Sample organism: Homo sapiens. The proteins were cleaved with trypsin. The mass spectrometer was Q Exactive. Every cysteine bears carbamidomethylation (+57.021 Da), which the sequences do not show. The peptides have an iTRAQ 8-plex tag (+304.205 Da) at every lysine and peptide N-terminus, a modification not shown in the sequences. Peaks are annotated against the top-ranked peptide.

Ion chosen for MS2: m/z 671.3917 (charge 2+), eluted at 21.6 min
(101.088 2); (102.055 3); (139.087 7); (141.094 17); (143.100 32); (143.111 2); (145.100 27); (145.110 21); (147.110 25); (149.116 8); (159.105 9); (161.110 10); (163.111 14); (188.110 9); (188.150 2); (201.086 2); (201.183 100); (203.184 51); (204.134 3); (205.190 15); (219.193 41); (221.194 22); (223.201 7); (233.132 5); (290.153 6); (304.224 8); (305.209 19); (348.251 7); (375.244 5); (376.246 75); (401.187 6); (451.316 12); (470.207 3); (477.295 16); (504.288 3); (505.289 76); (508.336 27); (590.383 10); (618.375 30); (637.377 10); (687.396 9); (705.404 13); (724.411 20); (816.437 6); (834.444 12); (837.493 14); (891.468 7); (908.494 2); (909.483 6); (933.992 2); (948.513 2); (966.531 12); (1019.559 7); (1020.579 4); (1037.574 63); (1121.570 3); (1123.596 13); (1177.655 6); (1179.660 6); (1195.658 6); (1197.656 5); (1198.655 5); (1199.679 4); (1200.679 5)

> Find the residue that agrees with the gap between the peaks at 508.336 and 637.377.
Between the peaks lies a gap of 129.041, matching glutamate (E), for which the residue mass is 129.043.

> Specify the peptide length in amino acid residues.
It contains 7 residues.

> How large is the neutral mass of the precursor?
Multiplying (m/z − 1.00728) by 2 gives a neutral mass of 1340.769 Da.

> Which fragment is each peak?
ion	m/z
b2+	505.289
b1+	376.246
b3+	618.375
y2+	508.336
y4+	724.411
whole tag	305.209
a2+	477.295
y5+	837.493
b4+	705.404
y1+	451.316
b5+	834.444
y6+	966.531
y3+	637.377
a3+	590.383
b4-H2O+	687.396
a1+	348.251
b6+	891.468
b5-H2O+	816.437
imm(E)	102.055
y6-H2O+	948.513

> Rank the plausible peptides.
AELSEGK
Estimated confidence: near certain, 99%

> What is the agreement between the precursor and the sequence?
Theoretical m/z = 671.3953, thus error = -5.4 ppm.

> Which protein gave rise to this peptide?
Tropomyosin alpha-1 chain (TPM1, P09493), residues 183 to 189.

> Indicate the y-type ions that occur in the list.
y1, y2, y3, y4, y5 and y6.